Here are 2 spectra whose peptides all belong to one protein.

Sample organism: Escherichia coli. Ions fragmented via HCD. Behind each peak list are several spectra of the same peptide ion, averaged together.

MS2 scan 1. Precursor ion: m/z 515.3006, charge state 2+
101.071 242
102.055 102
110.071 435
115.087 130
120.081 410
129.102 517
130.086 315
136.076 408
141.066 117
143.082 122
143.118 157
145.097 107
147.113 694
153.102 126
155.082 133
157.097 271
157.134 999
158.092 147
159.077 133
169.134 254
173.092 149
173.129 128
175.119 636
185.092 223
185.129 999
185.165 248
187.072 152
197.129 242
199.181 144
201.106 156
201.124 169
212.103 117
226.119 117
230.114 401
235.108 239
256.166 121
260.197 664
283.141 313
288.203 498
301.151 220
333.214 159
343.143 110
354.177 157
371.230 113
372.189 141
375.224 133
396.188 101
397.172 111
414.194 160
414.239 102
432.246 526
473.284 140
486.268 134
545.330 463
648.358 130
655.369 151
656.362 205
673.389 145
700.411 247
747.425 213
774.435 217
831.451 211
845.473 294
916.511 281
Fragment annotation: 147.113 y1 | 260.197 y2 | 375.224 y3 | 432.246 y4 | 545.330 y5 | 673.389 y6 | 774.435 y7 | 845.473 y8 | 916.511 y9 | 185.129 b2 | 256.166 b3 | 129.102 y1-18 | 130.086 y1-17 | 414.239 y4-18 | 656.362 y6-17 | 157.134 a2 | 283.141 int(ATQ-18) | 301.151 int(ATQ) | 372.189 int(AATQ) | 414.194 int(QIGD) | 101.071 imm(Q)
Likeliest peptide: IAATQIGDIK - 0.99

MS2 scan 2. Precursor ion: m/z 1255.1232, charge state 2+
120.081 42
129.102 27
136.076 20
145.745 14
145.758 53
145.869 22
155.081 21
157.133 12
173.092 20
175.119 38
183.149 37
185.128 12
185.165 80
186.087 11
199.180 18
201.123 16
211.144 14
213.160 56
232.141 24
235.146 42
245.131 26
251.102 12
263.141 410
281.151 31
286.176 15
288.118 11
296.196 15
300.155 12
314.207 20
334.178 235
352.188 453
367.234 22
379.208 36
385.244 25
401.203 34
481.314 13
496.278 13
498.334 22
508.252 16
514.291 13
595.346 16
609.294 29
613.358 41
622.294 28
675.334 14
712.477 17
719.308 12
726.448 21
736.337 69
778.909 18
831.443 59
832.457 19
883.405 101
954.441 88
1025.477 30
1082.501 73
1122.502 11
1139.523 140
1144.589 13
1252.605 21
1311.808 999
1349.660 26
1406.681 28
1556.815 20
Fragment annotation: 175.119 y1 | 232.141 y2 | 379.208 y3 | 508.252 y4 | 622.294 y5 | 736.337 y6 | 883.405 y7 | 954.441 y8 | 1025.477 y9 | 1082.501 y10 | 1139.523 y11 | 1252.605 y12 | 1349.660 y13 | 675.334 y13(2+) | 1406.681 y14 | 213.160 b2 | 314.207 b3 | 385.244 b4 | 613.358 b6 | 719.308 y6-17 | 1122.502 y11-17 | 296.196 b3-18 | 367.234 b4-18 | 595.346 b6-18 | 185.165 a2 | 186.087 int(GGA) | 286.176 int(TAL) | 288.118 int(TEG) | 300.155 int(ALD) | 401.203 int(TALD) | 120.081 imm(F)
Likeliest peptide: IVTALDIM[Oxidation]TEGPLGGAAFNNEFGR - 0.99

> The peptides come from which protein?
Phosphoribosylformylglycinamidine synthase (purL, P15254).

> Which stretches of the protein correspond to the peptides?
IVTALDIMTEGPLGGAAFNNEFGR (359-382), IAATQIGDIK (723-732).

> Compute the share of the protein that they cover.
Together they cover 34 out of 1295 residues (3%).